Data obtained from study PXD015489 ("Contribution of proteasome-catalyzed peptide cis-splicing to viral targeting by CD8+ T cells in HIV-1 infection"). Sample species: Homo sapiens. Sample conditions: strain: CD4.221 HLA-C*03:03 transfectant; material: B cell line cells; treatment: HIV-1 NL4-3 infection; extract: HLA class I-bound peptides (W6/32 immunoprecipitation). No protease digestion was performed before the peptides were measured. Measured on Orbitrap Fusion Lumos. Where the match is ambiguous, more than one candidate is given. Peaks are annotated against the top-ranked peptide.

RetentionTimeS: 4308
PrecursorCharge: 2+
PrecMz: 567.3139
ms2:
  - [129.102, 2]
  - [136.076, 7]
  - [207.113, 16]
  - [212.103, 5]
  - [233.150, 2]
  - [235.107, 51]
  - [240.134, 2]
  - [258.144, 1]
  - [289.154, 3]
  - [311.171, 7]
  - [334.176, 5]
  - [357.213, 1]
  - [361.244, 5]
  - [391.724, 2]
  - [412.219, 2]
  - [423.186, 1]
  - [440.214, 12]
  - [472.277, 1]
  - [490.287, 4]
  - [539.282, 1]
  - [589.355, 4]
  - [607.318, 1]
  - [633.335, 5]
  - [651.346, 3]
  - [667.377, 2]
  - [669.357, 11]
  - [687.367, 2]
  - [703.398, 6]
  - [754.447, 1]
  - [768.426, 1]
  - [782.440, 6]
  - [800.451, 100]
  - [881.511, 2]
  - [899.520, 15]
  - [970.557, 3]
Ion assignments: 136.08: Y immonium | 207.11: a2 | 212.10: int PN | 233.15: y2 | 235.11: b2 | 240.13: int EK-H2O | 258.14: int EK | 311.17: int VPN | 334.18: b3 | 357.21: int VEK | 361.24: y3 | 391.72: y7-H2O++ | 440.21: int PNVE | 472.28: y4-H2O | 490.29: y4 | 589.36: y5 | 669.36: int PNVEKT | 703.40: y6 | 782.44: y7-H2O | 800.45: y7 | 881.51: y8-H2O | 899.52: y8 | 970.56: y9
First choice: YAVPNVEKTL
Confidence in the match: confident
Other possibilities: none
Molecular formula: C52H84N12O16 | Calculated mass: 1132.6128 Da | Precursor mass error: +0.4 ppm | Matched intensity: 92% | Backbone bonds with an ion: 8 of 9 | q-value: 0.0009 | Protein: SLC35A4 upstream open reading frame protein (SLC35A4, L0R6Q1) | Species: Homo sapiens | Neutral mass: 1132.613 Da